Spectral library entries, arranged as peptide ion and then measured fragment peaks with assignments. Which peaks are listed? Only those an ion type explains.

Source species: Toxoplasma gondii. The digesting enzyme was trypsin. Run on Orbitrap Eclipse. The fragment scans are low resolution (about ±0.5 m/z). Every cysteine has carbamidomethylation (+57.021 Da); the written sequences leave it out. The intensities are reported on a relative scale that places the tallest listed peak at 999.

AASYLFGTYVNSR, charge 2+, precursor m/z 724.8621
-----
120.14:93 (F immonium)
136.05:223 (Y immonium)
143.11:105 (b2)
175.09:77 (y1)
212.14:60 (b3-H2O)
230.07:149 (b3)
365.17:149 (a4)
375.20:122 (b4-H2O)
376.25:97 (y3)
393.27:59 (b4)
475.29:94 (y4)
478.30:90 (a5)
506.32:79 (b5)
638.43:115 (y5)
739.46:143 (y6)
740.40:50 (y6 isotope)
778.42:70 (y7-H2O)
796.45:710 (y7)
797.46:316 (y7 isotope)
925.64:69 (y8-H2O)
926.53:70 (y8-NH3)
943.56:999 (y8)
944.57:546 (y8 isotope)
1056.63:346 (y9)
1057.68:161 (y9 isotope)
-----
Assignment confidence: 0.99

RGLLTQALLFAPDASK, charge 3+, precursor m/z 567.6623
-----
120.08:486 (F immonium)
129.13:143 (y1-H2O or a1)
147.13:137 (y1)
305.27:157 (y3)
335.31:133 (b6++)
370.90:421 (b7++)
427.38:80 (b8++)
440.35:204 (b4)
499.33:79 (y5-H2O)
517.38:842 (y5)
518.34:126 (y5 isotope)
541.34:127 (b5)
562.08:78 (precursor-H2O+++)
588.36:490 (y6)
589.37:156 (y6 isotope)
593.22:101 (b11++)
669.47:441 (b6)
670.52:134 (b6 isotope)
712.53:371 (a7)
735.46:885 (y7)
736.49:207 (y7 isotope)
740.53:999 (b7)
741.56:404 (b7 isotope)
848.56:524 (y8)
849.57:206 (y8 isotope)
853.63:645 (b8)
854.59:333 (b8 isotope)
961.61:179 (y9)
966.74:223 (b9)
967.69:117 (b9 isotope)
-----
Assignment confidence: 0.99

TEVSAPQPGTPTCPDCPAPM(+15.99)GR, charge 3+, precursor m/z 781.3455
-----
203.18:178 (a2)
213.10:164 (b2-H2O)
231.10:779 (b2)
232.17:180 (y2)
330.19:171 (b3)
399.24:172 (b4-H2O)
470.27:406 (b5-H2O)
471.30:169 (b5-H2O isotope)
476.34:701 (y4)
477.32:219 (y4 isotope)
488.30:177 (b5)
508.86:472 (y9++)
588.95:350 (y10++)
644.34:934 (y6)
645.46:422 (y6 isotope)
688.02:990 (y12++)
713.40:221 (b7)
729.57:225 (y13-H2O++)
738.50:203 (y13++)
804.45:562 (y7)
805.43:234 (y7 isotope)
815.61:999 (y15++)
919.41:253 (y8)
920.35:171 (y8 isotope)
968.58:152 (b10)
1016.52:832 (y9)
1017.51:641 (y9 isotope)
-----
Assignment confidence: 0.99

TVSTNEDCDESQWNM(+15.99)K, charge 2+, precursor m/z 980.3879
-----
129.11:132 (y1-H2O)
147.14:80 (y1)
173.16:999 (a2)
201.14:397 (b2)
270.19:128 (b3-H2O)
288.21:97 (b3)
294.15:211 (y2)
371.17:89 (b4-H2O)
391.18:97 (y3-NH3)
408.20:367 (y3)
409.16:75 (y3 isotope)
594.33:289 (y4)
595.36:140 (y4 isotope)
705.34:70 (y5-NH3)
722.42:108 (y5)
809.48:235 (y6)
810.41:117 (y6 isotope)
938.53:134 (y7)
939.53:82 (y7 isotope)
1053.54:128 (y8)
1054.63:76 (y8 isotope)
1213.62:138 (y9)
1214.59:69 (y9 isotope)
1328.62:117 (y10)
1329.64:84 (y10 isotope)
-----
Assignment confidence: 0.99